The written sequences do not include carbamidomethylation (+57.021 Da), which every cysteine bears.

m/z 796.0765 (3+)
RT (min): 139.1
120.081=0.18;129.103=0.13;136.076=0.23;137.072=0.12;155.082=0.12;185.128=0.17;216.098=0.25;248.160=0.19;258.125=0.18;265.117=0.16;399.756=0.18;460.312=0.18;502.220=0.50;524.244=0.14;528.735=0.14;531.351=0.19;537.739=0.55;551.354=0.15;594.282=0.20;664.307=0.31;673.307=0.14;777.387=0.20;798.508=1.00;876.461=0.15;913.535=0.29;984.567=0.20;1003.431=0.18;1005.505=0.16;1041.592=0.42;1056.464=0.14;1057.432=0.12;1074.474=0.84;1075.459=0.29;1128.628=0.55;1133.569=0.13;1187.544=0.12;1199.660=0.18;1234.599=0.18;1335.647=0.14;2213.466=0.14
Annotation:
248.160 y2
460.312 y4
531.351 y5
798.508 y8
399.756 y8²⁺
913.535 y9
984.567 y10
1041.592 y11
1128.628 y12
1199.660 y13
216.098 b2
1003.431 b10
502.220 b10²⁺
1074.474 b11
537.739 b11²⁺
1187.544 b12
594.282 b12²⁺
673.307 b14²⁺
129.103 y1-H2O
1056.464 b11-H2O
1057.432 b11-NH3
528.735 b11-H2O²⁺
664.307 b14-H2O²⁺
155.082 internal PG
185.128 internal AL
551.354 internal PGIALV
Sequence: TNSGDKDVDAALASGADPGIALVTK
Est. probability: 99%
Chemical formula: C100H168N28O39; Error: +2.2 ppm; Explained intensity: 76%; Cleavages seen: 12 of 24; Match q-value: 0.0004; Protein's organism: Physcomitrium patens; Neutral mass: 2385.208 Da
Likely also present: AWTTQEVISLCER [z=2] - b2 258.125, y6 777.387, y7 876.461, y8 1005.505, y11 1335.647

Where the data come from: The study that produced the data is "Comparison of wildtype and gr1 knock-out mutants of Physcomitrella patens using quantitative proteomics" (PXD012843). Sampled organism(s): Physcomitrium patens. Conditions of this sample: material: protonema; treatment: low light; mixed genotypes: wild type background (plastid roGFP2 sensor line) and gr1 knockout. Enzymatic digestion was performed using trypsin. Instrument and fragmentation method: Q Exactive, HCD.